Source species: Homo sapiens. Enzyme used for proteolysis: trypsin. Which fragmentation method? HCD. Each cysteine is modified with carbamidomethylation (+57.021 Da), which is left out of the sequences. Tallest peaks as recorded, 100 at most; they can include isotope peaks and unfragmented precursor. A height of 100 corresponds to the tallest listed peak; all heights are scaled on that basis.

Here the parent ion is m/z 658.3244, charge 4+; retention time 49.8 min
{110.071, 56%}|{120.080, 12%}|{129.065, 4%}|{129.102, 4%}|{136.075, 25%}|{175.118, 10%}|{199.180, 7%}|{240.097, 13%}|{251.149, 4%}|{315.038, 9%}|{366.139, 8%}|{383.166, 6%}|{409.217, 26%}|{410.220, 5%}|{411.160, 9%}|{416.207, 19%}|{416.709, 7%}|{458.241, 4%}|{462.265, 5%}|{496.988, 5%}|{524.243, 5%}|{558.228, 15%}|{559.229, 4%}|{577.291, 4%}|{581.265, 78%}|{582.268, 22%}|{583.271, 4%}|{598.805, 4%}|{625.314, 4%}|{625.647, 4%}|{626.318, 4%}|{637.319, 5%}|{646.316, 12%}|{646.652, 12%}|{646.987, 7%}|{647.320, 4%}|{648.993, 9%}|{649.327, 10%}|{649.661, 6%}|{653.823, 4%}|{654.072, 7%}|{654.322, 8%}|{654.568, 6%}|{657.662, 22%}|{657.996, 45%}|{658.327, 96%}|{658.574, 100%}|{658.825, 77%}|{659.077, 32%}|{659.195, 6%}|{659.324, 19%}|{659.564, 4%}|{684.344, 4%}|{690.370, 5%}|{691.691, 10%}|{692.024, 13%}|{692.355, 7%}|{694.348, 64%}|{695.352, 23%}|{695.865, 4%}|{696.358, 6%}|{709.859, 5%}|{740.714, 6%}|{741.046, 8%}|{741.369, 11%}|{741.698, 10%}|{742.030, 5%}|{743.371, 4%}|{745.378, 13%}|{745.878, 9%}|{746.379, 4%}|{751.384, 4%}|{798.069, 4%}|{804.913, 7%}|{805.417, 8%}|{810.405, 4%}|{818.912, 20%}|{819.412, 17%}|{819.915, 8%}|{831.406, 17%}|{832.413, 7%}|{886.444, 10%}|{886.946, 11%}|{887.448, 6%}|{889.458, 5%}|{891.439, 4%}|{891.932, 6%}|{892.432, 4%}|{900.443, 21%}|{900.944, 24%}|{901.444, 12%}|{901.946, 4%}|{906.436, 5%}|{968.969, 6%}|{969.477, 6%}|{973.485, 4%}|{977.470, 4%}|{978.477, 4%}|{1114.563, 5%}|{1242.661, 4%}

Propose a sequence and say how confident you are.
1. [Gln->pyro-Glu]-QQGNFKATYRAGIAFYHLGDYAR, probability 99%

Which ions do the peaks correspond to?
| m/z | ion |
|---|---|
| 175.118 | y1 |
| 409.217 | y3 |
| 524.243 | y4 |
| 581.265 | y5 |
| 694.348 | y6 |
| 831.406 | y7 |
| 416.207 | y7(2+) |
| 805.417 | y14(2+) |
| 625.314 | y16(3+) |
| 648.993 | y17(3+) |
| 691.691 | y18(3+) |
| 740.714 | y19(3+) |
| 240.097 | b2 |
| 411.160 | b4 |
| 558.228 | b5 |
| 709.859 | b13(2+) |
| 745.378 | b14(2+) |
| 818.912 | b15(2+) |
| 900.443 | b16(2+) |
| 968.969 | b17(2+) |
| 646.316 | b17(3+) |
| 654.322 | y11-H2O(2+) |
| 810.405 | b15-NH3(2+) |
| 891.439 | b16-H2O(2+) |
| 891.932 | b16-NH3(2+) |
| 383.166 | a4 |
| 653.823 | parent-H2O(4+) |
| 654.072 | parent-NH3(4+) |
| 658.327 | parent(4+) |
| 129.065 | internal AG |
| 251.149 | internal HL |
| 110.071 | immonium H |
| 120.080 | immonium F |
| 136.075 | immonium Y |
| 410.220 | y3 iso1 |
| 416.709 | y7(2+) iso1 |
| 559.229 | b5 iso1 |
| 582.268 | y5 iso1 |
| 583.271 | y5 iso2 |
| 625.647 | y16(3+) iso1 |
| 646.652 | b17(3+) iso1 |
| 646.987 | b17(3+) iso2 |
| 647.320 | b17(3+) iso3 |
| 649.327 | y17(3+) iso1 |
| 649.661 | y17(3+) iso2 |
| 658.574 | parent(4+) iso1 |
| 658.825 | parent(4+) iso2 |
| 659.077 | parent(4+) iso3 |
| 692.024 | y18(3+) iso1 |
| 692.355 | y18(3+) iso2 |
| 695.352 | y6 iso1 |
| 696.358 | y6 iso2 |
| 741.046 | y19(3+) iso1 |
| 745.878 | b14(2+) iso1 |
| 746.379 | b14(2+) iso2 |
| 819.412 | b15(2+) iso1 |
| 819.915 | b15(2+) iso2 |
| 832.413 | y7 iso1 |
| 892.432 | b16-NH3(2+) iso1 |
| 900.944 | b16(2+) iso1 |
| 901.444 | b16(2+) iso2 |
| 901.946 | b16(2+) iso3 |
| 969.477 | b17(2+) iso1 |